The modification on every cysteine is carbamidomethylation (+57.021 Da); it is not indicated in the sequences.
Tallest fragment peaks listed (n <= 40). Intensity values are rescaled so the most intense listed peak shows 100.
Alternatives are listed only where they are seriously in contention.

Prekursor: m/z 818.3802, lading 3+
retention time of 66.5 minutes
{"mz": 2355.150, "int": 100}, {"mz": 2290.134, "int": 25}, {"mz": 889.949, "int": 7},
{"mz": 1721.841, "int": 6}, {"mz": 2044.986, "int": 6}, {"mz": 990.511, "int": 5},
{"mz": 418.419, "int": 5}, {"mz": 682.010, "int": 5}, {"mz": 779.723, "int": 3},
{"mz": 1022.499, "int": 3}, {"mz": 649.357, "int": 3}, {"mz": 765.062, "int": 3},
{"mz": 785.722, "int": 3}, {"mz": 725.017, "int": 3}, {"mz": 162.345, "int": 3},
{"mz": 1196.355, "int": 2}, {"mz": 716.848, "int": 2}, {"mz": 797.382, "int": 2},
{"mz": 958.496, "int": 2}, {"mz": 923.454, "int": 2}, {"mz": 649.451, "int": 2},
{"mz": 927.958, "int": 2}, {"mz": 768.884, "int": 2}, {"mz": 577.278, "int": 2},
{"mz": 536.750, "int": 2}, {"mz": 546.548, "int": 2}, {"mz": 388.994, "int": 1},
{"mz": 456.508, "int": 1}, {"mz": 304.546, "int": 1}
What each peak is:
ion	m/z
y8	923.454
y15	1721.841
y16^2+ +G	889.949
y19^2+ +GAH	1022.499
y19^3+	682.010
y20^3+ +E	725.017
y19-CH4SO^2+	990.511
b6-H3PO4	577.278
b14-H3PO4^2+	716.848
parent-H3PO4^3+	785.722
Putative peptide: S[+79.9663]IEGAHGFSPRPVDM[+15.9949]SNVTLSR
Certainty: weak, 60%
Not ruled out: none of these (weak, 40%)
Neutral mass: 2452.119 Da

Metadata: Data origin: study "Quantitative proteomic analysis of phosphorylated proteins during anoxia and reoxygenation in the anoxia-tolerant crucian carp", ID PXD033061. Sample organism: Carassius carassius. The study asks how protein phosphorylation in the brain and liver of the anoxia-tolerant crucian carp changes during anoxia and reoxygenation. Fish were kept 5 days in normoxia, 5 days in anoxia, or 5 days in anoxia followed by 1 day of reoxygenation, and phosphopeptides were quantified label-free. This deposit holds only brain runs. Brain tissue lysed, acetone-precipitated, reduced, alkylated and trypsin-digested; phosphopeptides enriched on TiO2; nano-LC C18 50 cm, 180 min gradient; Q Exactive data-dependent top-10 HCD, label-free quantitation. Recorded for this sample: material: brain; extract: phosphopeptides (TiO2 enrichment). The proteins had been digested by trypsin. Instrument of acquisition: Q Exactive.